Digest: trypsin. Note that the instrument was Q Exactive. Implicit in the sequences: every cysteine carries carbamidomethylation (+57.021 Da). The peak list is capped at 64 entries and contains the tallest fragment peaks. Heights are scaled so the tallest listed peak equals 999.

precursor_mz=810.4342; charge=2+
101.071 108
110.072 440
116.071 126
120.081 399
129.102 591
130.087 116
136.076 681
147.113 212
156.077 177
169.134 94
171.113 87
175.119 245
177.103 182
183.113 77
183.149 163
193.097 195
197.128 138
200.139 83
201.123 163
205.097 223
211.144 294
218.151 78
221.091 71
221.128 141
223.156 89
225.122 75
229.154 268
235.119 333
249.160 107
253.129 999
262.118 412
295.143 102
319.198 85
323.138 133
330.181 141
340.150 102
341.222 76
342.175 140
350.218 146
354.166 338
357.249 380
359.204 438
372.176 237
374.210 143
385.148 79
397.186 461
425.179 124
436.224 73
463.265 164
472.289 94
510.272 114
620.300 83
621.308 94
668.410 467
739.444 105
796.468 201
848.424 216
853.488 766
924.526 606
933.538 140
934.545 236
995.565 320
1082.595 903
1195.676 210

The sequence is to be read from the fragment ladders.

The precursor ion (m/z 810.4342, charge 2+) has a neutral mass of 1618.854 Da.

Beginning at water plus a proton (19.018), read the y ions from the C-terminus:
y1 175.119: +156.101 = R
y3 359.204: +184.085 = a gap that could be P + S
y4 472.289: +113.085 = L/I
y6 668.410: +196.121 = a gap that could be P + V
y7 739.444: +71.034 = A
y8 796.468: +57.024 = G
y9 853.488: +57.020 = G
y10 924.526: +71.038 = A
y11 995.565: +71.039 = A
y12 1082.595: +87.030 = S
y13 1195.676: +113.081 = L/I
From the last y ion up to MH+: 424.19 = a gap, left open

With a proton (1.007) as the starting point, the b ladder from the N-terminus reads:
b2 205.097: +204.090 = a gap that could be F + G
b3 262.118: +57.021 = G
b4 425.179: +163.061 = Y

What the steps support is [gap 204.090]GYLSAAGGA[gap 196.121]L[gap 184.085]R; they leave the rest open. I and L are not distinguished.

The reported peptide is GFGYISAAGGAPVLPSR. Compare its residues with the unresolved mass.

The gap of 204.090 is GF, calculated 204.090.
The gap of 196.121 is PV, calculated 196.121.
The gap of 184.085 is PS, calculated 184.085.
Whole peptide: calculated 1618.847 Da, measured 1618.854.

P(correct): 99%
Matched peaks: 175.119 [y_1], 359.204 [y_3], 472.289 [y_4], 668.410 [y_6], 739.444 [y_7], 796.468 [y_8], 853.488 [y_9], 924.526 [y_10], 995.565 [y_11], 1082.595 [y_12], 1195.676 [y_13], 205.097 [b_2], 262.118 [b_3], 425.179 [b_4], 342.175 [y_3-NH3], 177.103 [a_2], 397.186 [a_4], 169.134 [internal PV-CO], 183.113 [internal IS-H2O], 183.149 [internal LP-CO], 193.097 [internal GY-CO], 197.128 [internal PV], 201.123 [internal IS], 211.144 [internal LP], 221.091 [internal GY], 120.081 [immonium F], 136.076 [immonium Y]